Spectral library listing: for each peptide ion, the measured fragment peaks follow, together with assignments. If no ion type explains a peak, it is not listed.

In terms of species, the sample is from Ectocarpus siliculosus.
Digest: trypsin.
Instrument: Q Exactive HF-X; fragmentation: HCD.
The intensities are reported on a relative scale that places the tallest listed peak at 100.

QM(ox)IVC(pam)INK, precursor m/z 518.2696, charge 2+
72.081 16 Imm-V
84.045 11 Imm-Q-NH3
84.081 26 Imm-K-NH3
86.097 93 Imm-L/I
87.056 6 Imm-N
101.071 23 a1+
129.102 81 y1-H2O+
130.086 21 y1-NH3+
147.113 47 y1+
185.166 13 int(IV-CO)
212.103 8 b2-CH4SO+
213.160 5 int(IV)
228.134 4 int(IN)
243.146 6 y2-H2O+
244.129 24 y2-NH3+
258.090 11 b2-H2O+
259.075 100 b2-NH3+
261.156 79 y2+
274.121 8 int(VC(pam))
276.101 18 b2+
357.209 4 y3-NH3+
371.175 9 b3-H2O+
372.159 53 b3-NH3+
374.240 27 y3+
387.204 16 int(IVC(pam))
402.180 10 int(C(pam)IN)
470.243 21 b4-H2O+
471.229 14 b4-NH3+
488.251 5 b4+
509.264 71 parent-H2O++
531.259 5 y4-NH3+
548.285 99 y4+
644.288 18 b5-H2O+
647.355 67 y5+
757.370 9 b6-H2O+
760.437 53 y6+
872.399 5 b7-NH3+
Est. probability: 90%

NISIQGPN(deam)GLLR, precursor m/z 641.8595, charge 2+
101.072 8 Imm-Q
173.129 16 int(IS-CO)
175.119 16 y1+
183.113 11 int(IS-H2O)
186.088 2 int(QG)
200.140 100 a2+
201.123 11 int(IS)
211.108 4 b2-NH3+
228.135 55 b2+
242.151 3 int(IQ)
286.140 2 int(N(deam)GL)
288.203 4 y2+
297.156 41 b3-H2O+
315.166 15 b3+
329.184 3 int(SIQ)
335.697 3 y6++
401.284 2 y3+
410.241 8 b4-H2O+
458.309 34 y4+
556.313 2 b5+
573.336 15 y5+
670.389 16 y6+
710.387 2 b7+
727.410 39 y7+
838.444 15 y8-NH3+
855.469 28 y8+
968.554 12 y9+
1037.566 2 y10-H2O+
1038.558 2 y10-NH3+
1055.585 44 y10+
Est. probability: 99%

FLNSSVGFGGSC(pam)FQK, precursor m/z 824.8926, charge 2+
120.081 79 Imm-F
129.102 19 y1-H2O+
130.086 10 y1-NH3+
147.113 21 y1+
174.087 7 int(NS-CO)
184.071 3 int(NS-H2O)
200.139 6 int(LN-CO)
202.082 26 int(NS)
228.135 14 int(LN)
233.165 79 a2+
244.132 4 int(SVG)
257.161 7 y2-H2O+
258.144 11 y2-NH3+
261.160 50 b2+
271.104 20 int(NSS-H2O)
275.172 14 y2+
276.134 4 int(FQ)
289.117 4 int(NSS)
297.155 6 int(LNS-H2O)
315.166 6 int(LNS)
349.153 5 int(FGGS)
375.203 26 b3+
422.241 15 y3+
444.228 6 b4-H2O+
462.236 9 b4+
531.255 10 b5-H2O+
596.288 14 y4+
630.325 6 b6-H2O+
683.319 8 y5+
740.338 17 y6+
797.360 52 y7+
944.430 21 y8+
983.434 4 y9-H2O+
1001.451 100 y9+
1100.518 30 y10+
1187.551 21 y11+
1274.585 17 y12+
1371.610 4 y13-NH3+
1388.629 16 y13+
Est. probability: 90%